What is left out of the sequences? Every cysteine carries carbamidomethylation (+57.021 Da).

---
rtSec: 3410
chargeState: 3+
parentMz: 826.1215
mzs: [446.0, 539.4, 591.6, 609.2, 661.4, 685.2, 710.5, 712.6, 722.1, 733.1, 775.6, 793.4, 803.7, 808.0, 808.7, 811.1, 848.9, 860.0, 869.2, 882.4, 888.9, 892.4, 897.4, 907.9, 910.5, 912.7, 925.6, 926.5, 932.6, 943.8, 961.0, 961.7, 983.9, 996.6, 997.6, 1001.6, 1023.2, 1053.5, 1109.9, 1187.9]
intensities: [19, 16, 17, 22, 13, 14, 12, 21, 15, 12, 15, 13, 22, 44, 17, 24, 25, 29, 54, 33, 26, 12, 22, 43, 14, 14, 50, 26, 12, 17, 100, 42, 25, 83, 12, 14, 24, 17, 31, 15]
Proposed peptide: EELLAALAENQIVHGIIESAVEK
Est. probability: 0.90
Mods: none
Mass error: +8.3 ppm
Explained intensity: 44%
Neutral mass: 2475.343 Da
Residues the ladder does not order: E9-I17, E18-S19, A20-K23
Explained peaks: 446.0: y4 | 591.6: b11++ or y11++ | 609.2: b6-H2O | 811.1: b8 | 869.2: y16++ | 907.9: b17++ | 925.6: y17++ | 961.0: y18++ | 996.6: y19++ | 1053.5: y20++ | 1109.9: y21++

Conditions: Species listed for the study: Acetobacterium wieringae and Anaerotignum neopropionicum DSM 3847. Protease for the digest: trypsin. Fragmentation was carried out by CID, with LTQ Orbitrap as the instrument. Fragment tolerance: 0.5 m/z.